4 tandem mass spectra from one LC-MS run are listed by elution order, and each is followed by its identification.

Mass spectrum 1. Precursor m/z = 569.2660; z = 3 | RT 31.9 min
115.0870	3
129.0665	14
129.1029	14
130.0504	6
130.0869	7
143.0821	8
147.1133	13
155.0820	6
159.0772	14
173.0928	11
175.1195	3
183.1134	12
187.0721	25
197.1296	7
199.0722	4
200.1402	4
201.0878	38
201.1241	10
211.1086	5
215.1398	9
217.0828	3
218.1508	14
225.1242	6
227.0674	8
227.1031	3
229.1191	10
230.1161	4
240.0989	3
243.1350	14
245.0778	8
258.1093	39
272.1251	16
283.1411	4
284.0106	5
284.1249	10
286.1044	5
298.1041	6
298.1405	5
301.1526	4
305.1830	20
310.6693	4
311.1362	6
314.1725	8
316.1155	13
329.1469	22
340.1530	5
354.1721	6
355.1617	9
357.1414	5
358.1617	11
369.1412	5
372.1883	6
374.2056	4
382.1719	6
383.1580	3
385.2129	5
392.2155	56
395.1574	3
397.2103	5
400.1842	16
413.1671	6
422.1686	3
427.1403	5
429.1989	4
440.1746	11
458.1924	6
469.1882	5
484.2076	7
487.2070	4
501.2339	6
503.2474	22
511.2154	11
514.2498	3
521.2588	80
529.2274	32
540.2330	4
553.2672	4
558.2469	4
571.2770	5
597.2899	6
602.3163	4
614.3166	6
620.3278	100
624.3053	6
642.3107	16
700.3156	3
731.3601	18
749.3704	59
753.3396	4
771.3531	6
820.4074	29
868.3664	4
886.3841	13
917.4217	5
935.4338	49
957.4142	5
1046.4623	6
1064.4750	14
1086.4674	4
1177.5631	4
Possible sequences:
- AGEAAELQ(deam)DAEVESSAK (firm, 99%)
Intensity explained: 83%; Neutral mass: 1704.776 Da
Labelled peaks: 115.09 [internal AA-CO] | 129.07 [b2] | 129.10 [y1-H2O] | 130.09 [y1-NH3] | 143.08 [internal AA] | 147.11 [y1] | 159.08 [internal SA] | 173.09 [internal EA-CO] | 187.07 [internal GE] | 199.07 [internal ES-H2O] | 200.14 [y2-H2O] | 201.09 [internal EA] | 201.12 [y2-NH3] | 211.11 [internal EV-H2O] | 215.14 [internal EL-CO] | 217.08 [internal ES] | 218.15 [y2] | 225.12 [internal EL-H2O] | 229.12 [internal EV] | 230.12 [a3] | 240.10 [b3-H2O] | 243.14 [internal EL] | 245.08 [internal Q(deam)D] | 258.11 [b3] | 272.13 [internal EAA] | 301.15 [a4] | 305.18 [y3] | 310.67 [y6 2+] | 311.14 [b4-H2O] | 314.17 [internal AEL] | 316.12 [internal Q(deam)DA] | 329.15 [b4] | 358.16 [internal LQ(deam)D] | 372.19 [a5] | 374.21 [y4-H2O] | 382.17 [b5-H2O] | 385.21 [internal AAEL] | 392.22 [y4] | 400.18 [b5] | 429.20 [internal LQ(deam)DA] | 487.21 [internal ELQ(deam)D] | 501.23 [a6] | 503.25 [y5-H2O] | 511.22 [b6-H2O] | 521.26 [y5] | 529.23 [b6] | 602.32 [y6-H2O] | 614.32 [a7] | 620.33 [y6] | 624.31 [b7-H2O] | 642.31 [b7] | 731.36 [y7-H2O] | 749.37 [y7] | 753.34 [b8-H2O] | 771.35 [b8] | 820.41 [y8] | 868.37 [b9-H2O] | 886.38 [b9] | 917.42 [y9-H2O] | 935.43 [y9] | 957.41 [b10] | 1046.46 [y10-H2O] | 1064.48 [y10] | 1086.47 [b11] | 1177.56 [y11]

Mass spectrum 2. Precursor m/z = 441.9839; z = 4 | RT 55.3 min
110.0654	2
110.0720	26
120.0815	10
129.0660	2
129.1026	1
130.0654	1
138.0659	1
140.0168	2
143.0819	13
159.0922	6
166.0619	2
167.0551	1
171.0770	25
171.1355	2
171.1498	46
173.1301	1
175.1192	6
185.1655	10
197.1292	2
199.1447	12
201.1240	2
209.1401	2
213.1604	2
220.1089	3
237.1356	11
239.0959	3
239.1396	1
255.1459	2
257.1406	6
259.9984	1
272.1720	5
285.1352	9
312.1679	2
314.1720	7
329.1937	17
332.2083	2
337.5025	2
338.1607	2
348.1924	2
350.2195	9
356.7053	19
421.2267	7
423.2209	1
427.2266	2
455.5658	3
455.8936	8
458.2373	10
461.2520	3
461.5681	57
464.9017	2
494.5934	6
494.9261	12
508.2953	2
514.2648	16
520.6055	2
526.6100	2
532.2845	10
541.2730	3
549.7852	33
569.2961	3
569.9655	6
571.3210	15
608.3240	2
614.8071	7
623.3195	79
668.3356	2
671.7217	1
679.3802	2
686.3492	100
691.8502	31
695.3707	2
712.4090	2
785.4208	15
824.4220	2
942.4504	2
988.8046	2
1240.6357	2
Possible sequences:
- (ac)-QLVHFAWEHFRPR (firm, 99%)
Intensity explained: 57%; Neutral mass: 1763.906 Da
Labelled peaks: 110.07 [imm(H)] | 120.08 [imm(F)] | 143.08 [a1] | 159.09 [imm(W)] | 171.08 [b1] | 175.12 [y1] | 185.17 [internal LV-CO] | 209.14 [internal VH-CO] | 213.16 [internal LV] | 237.14 [internal VH] | 255.15 [y2-NH3] | 257.14 [internal HF-CO] | 272.17 [y2] | 285.14 [internal HF] | 348.19 [y5-NH3 2+] | 350.22 [internal LVH] | 356.71 [y5 2+] | 421.23 [y6 2+] | 461.57 [y10 3+] | 494.59 [y11 3+] | 514.26 [y7 2+] | 532.28 [y12 3+] | 541.27 [y8-NH3 2+] | 549.79 [y8 2+] | 614.81 [y9-NH3 2+] | 623.32 [y9 2+] | 691.85 [y10 2+] | 695.37 [y5-NH3] | 712.41 [y5] | 824.42 [y6-NH3]

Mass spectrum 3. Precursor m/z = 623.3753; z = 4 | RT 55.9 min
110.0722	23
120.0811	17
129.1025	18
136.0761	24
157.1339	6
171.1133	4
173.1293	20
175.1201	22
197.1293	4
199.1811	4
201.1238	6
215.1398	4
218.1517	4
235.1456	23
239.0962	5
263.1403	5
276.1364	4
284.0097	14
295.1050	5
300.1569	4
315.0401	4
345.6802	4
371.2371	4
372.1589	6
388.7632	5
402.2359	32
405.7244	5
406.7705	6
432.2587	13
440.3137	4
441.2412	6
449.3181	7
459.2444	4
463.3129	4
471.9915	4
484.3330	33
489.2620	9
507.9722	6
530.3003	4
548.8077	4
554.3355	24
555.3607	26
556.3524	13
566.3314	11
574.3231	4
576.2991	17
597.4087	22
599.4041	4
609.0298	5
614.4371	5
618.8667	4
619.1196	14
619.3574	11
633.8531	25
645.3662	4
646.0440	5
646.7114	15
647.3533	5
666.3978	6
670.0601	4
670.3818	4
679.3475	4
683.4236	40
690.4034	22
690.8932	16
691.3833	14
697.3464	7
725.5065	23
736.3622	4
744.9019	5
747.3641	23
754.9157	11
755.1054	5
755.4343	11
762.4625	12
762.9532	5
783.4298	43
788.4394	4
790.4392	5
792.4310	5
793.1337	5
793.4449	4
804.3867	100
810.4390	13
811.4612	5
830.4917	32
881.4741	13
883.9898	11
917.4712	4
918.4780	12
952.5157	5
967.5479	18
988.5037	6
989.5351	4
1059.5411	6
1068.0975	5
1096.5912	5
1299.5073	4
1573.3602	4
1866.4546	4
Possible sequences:
- ITRILKSLGELGLEHFQAPLVR (firm, 99%)
Intensity explained: 45%; Neutral mass: 2489.472 Da
Labelled peaks: 110.07 [imm(H)] | 120.08 [imm(F)] | 171.11 [internal LG] | 173.13 [internal SL-CO] | 175.12 [y1] | 197.13 [b2-H2O] | 201.12 [internal SL] | 215.14 [b2] | 276.14 [internal FQ] | 300.16 [internal LGE] | 371.24 [b3] | 406.77 [b7 2+] | 463.31 [b8 2+] | 484.33 [b4] | 548.81 [y9 2+] | 554.34 [b15 3+] | 555.36 [y5] | 556.35 [b10 2+] | 597.41 [b5] | 618.87 [parent-H2O 4+] | 619.12 [parent-NH3 4+] | 633.85 [y11 2+] | 646.04 [b17 3+] | 666.40 [y6-NH3] | 683.42 [y6] | 690.40 [y12 2+] | 725.51 [b6] | 754.92 [y13 2+] | 762.46 [b14 2+] | 783.43 [y14 2+] | 793.13 [y21 3+] | 830.49 [y7] | 967.55 [y8] | 1096.59 [y9]

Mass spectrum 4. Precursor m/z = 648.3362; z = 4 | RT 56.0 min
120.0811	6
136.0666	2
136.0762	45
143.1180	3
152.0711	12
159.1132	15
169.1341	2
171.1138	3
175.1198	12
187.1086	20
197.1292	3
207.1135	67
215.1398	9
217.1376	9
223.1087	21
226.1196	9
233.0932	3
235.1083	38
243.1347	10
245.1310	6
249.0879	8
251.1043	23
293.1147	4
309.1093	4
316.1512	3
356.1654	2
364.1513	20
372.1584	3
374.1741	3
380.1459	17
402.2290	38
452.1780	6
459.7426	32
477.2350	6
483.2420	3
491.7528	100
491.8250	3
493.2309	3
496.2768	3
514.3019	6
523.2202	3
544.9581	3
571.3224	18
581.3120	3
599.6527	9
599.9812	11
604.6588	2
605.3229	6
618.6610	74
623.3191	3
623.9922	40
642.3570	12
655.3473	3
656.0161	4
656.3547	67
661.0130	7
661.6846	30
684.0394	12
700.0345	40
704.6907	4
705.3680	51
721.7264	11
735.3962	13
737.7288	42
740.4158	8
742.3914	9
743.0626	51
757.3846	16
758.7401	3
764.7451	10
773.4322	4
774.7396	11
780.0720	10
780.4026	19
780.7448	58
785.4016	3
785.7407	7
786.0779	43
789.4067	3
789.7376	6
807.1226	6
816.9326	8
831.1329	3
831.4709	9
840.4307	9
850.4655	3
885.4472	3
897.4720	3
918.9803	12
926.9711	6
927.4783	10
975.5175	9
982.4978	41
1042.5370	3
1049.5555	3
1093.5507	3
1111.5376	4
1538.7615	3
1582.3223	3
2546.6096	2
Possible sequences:
- AYELM(ox)LGFYGIRLEDRGTGTVGR (firm, 99%)
Intensity explained: 44%; Neutral mass: 2589.316 Da
Labelled peaks: 120.08 [imm(F)] | 136.08 [imm(Y)] | 143.12 [internal LG-CO] | 171.11 [internal LG] | 175.12 [y1] | 207.11 [a2] | 215.14 [internal EL-CO] | 235.11 [b2] | 243.13 [internal EL] | 293.11 [internal YE] | 364.15 [b3] | 402.23 [y8 2+] | 459.74 [y9 2+] | 477.24 [b4] | 496.28 [y14 3+] | 599.65 [y16 3+] | 618.66 [y17 3+] | 656.35 [y18 3+] | 705.37 [y19 3+] | 735.40 [y14-NH3 2+] | 743.06 [y20 3+] | 786.08 [y21 3+] | 816.93 [y15-NH3 2+] | 840.43 [y22 3+] | 918.98 [y17-NH3 2+] | 975.52 [y18-NH3 2+]

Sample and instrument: Sampled organism(s): Homo sapiens. Digestion: trypsin. Peptide fragmentation: HCD.